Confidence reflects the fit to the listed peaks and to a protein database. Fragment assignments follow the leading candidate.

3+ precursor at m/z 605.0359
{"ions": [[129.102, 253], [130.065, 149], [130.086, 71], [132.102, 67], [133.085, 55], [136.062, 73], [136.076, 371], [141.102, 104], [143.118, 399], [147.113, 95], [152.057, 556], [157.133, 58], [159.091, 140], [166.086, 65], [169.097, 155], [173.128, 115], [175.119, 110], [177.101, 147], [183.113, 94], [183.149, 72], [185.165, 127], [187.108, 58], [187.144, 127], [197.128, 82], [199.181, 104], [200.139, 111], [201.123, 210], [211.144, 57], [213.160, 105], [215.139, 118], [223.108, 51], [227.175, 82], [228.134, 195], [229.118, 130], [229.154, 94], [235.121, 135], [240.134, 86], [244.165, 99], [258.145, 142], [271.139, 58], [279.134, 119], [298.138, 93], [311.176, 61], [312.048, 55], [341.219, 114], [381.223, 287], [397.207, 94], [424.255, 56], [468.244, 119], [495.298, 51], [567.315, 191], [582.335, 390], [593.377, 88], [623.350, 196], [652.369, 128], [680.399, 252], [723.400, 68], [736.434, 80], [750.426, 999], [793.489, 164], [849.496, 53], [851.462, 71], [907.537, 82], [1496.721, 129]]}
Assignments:
| m/z | ion |
|---|---|
| 147.11 | y1 |
| 381.22 | y3 |
| 593.38 | y5 |
| 907.54 | y8 |
| 468.24 | b4 |
| 567.32 | b5 |
| 680.40 | b6 |
| 793.49 | b7 |
| 129.10 | y1-H2O |
| 130.09 | y1-NH3 |
| 143.12 | a1 |
Leading candidate: [+57.0215]-IPAEVLILNSIVLPHK, 50% or IPAE[+57.0215]VLILNSIVLPHK, 15%
Measured neutral mass: 1812.086 Da

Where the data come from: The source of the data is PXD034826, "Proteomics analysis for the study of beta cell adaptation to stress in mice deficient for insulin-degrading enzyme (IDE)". Sample source (organism): Mus musculus. Conditions of this sample: strain: NOD; material: pancreatic islets. Digestion was done with trypsin. For these measurements the instrument was timsTOF. Peaks come from MaxQuant's processed lists, in which most multiply charged fragments are given as 1+.